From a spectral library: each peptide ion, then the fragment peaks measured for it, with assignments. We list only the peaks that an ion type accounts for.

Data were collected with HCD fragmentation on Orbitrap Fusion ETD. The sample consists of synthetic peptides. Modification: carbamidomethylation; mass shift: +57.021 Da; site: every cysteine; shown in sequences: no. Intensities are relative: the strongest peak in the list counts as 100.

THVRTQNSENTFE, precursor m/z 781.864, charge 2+
120.08 | 32 (imm(F))
148.06 | 6 (y1)
221.13 | 12 (TF-CO internal)
239.11 | 70 (b2)
249.12 | 12 (TF internal)
295.13 | 40 (y2)
338.18 | 14 (b3)
462.74 | 9 (b8²⁺)
527.26 | 24 (b9²⁺)
575.77 | 14 (b10-NH3²⁺)
584.28 | 90 (b10²⁺)
625.80 | 92 (b11-H2O²⁺)
634.80 | 100 (b11²⁺)
699.82 | 11 (b12-NH3²⁺)
708.34 | 23 (b12²⁺)
773.34 | 29 (p-NH3²⁺)
837.44 | 21 (b7)
1053.51 | 47 (b9)
1167.54 | 33 (b10)
1225.55 | 8 (y10)
1250.58 | 10 (b11-H2O)
1268.60 | 23 (b11)
1324.60 | 11 (y11)
Estimated probability: 99%

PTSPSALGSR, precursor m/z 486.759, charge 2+
157.10 | 4 (SP-CO internal)
159.08 | 6 (SA internal)
171.11 | 33 (a2)
175.12 | 14 (y1)
181.10 | 26 (b2-H2O)
185.09 | 7 (SP internal)
199.11 | 30 (b2)
268.13 | 36 (b3-H2O)
286.14 | 6 (b3)
319.17 | 4 (y3)
344.19 | 18 (y7²⁺)
378.70 | 23 (y8-H2O²⁺)
387.71 | 7 (y8²⁺)
432.25 | 6 (y4)
503.29 | 5 (y5)
590.32 | 15 (y6)
687.38 | 100 (y7)
774.41 | 95 (y8)
857.46 | 8 (y9-H2O)
875.46 | 68 (y9)
Estimated probability: 99%

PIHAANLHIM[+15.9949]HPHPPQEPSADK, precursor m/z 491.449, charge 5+
101.07 | 10 (imm(Q))
102.05 | 23 (imm(E))
110.07 | 40 (imm(H))
129.10 | 23 (y1-H2O)
130.09 | 11 (y1-NH3)
147.11 | 22 (y1)
183.15 | 39 (a2)
185.09 | 3 (PS internal)
207.12 | 10 (HP-CO internal)
211.14 | 10 (b2)
226.12 | 4 (PQ internal)
235.12 | 5 (HP internal)
251.15 | 9 (IH internal)
259.13 | 45 (y5²⁺)
262.14 | 21 (y2)
323.17 | 20 (PPQ internal)
333.18 | 25 (y3)
348.20 | 11 (b3)
365.19 | 4 (NLH internal)
371.15 | 17 (PSAD internal)
419.24 | 4 (b4)
420.21 | 41 (y4)
427.74 | 12 (b8²⁺)
452.21 | 23 (PPQE internal)
475.74 | 5 (y9-H2O²⁺)
484.74 | 14 (y9²⁺)
495.92 | 45 (b13³⁺)
499.25 | 14 (y5-H2O)
517.26 | 100 (y5)
528.27 | 9 (b14³⁺)
557.28 | 8 (PHPPQ internal)
557.79 | 4 (b10²⁺)
603.31 | 27 (b16³⁺)
626.32 | 13 (b11²⁺)
628.29 | 12 (y6-H2O)
717.40 | 5 (b7)
743.38 | 35 (b13²⁺)
Estimated probability: 99%